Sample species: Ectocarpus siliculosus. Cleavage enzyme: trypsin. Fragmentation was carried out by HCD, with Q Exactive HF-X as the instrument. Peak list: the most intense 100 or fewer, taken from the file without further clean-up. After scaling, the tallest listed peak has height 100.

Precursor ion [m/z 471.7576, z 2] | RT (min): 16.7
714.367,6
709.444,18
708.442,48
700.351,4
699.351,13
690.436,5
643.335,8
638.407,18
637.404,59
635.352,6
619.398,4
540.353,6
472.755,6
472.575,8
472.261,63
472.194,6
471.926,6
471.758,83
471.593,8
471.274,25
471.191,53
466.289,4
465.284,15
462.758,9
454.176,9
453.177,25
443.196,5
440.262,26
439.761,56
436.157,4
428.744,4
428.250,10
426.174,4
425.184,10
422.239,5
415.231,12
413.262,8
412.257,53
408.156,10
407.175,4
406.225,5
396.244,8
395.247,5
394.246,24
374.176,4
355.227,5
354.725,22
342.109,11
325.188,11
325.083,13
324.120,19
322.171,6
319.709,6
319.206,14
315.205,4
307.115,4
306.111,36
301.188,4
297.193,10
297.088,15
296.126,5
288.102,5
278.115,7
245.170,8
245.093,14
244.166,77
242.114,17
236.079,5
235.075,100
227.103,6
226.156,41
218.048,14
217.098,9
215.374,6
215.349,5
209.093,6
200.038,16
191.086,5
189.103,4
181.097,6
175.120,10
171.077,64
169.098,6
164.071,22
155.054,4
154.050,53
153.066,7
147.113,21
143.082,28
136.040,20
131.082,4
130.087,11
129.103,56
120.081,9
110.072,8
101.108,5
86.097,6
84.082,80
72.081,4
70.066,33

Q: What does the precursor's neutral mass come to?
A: Taking the proton mass 1.00728 off the m/z and then multiplying by 2 gives 941.501 Da.

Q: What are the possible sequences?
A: SM[+15.9949]APKPAPK
P(correct): 0.99

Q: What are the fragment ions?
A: 147.113 -> y1, 244.166 -> y2, 315.205 -> y3, 412.257 -> y4, 540.353 -> y5, 637.404 -> y6, 319.206 -> y6²⁺, 708.442 -> y7, 354.725 -> y7²⁺, 235.075 -> b2, 306.111 -> b3, 699.351 -> b7, 129.103 -> y1-H2O, 130.087 -> y1-NH3, 226.156 -> y2-H2O, 297.193 -> y3-H2O, 394.246 -> y4-H2O, 171.077 -> b2-CH4SO, 242.114 -> b3-CH4SO, 288.102 -> b3-H2O, 635.352 -> b7-CH4SO, 278.115 -> a3, 439.761 -> precursor-CH4SO²⁺, 462.758 -> precursor-H2O²⁺, 471.758 -> precursor²⁺, 70.066 -> Imm-P, 84.082 -> Imm-K-NH3, 101.108 -> Imm-K, 236.079 -> b2+i, 245.170 -> y2+i, 307.115 -> b3+i, 319.709 -> y6²⁺+i, 355.227 -> y7²⁺+i, 395.247 -> y4-H2O+i, 413.262 -> y4+i, 440.262 -> precursor-CH4SO²⁺+i, 472.261 -> precursor²⁺+i, 638.407 -> y6+i, 700.351 -> b7+i, 709.444 -> y7+i

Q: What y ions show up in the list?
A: y1, y2, y3, y4, y5, y6 and y7.

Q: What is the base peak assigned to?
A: Ion: b2. m/z: 235.075. Corresponds to the first 2 residues (SM), charge 1+.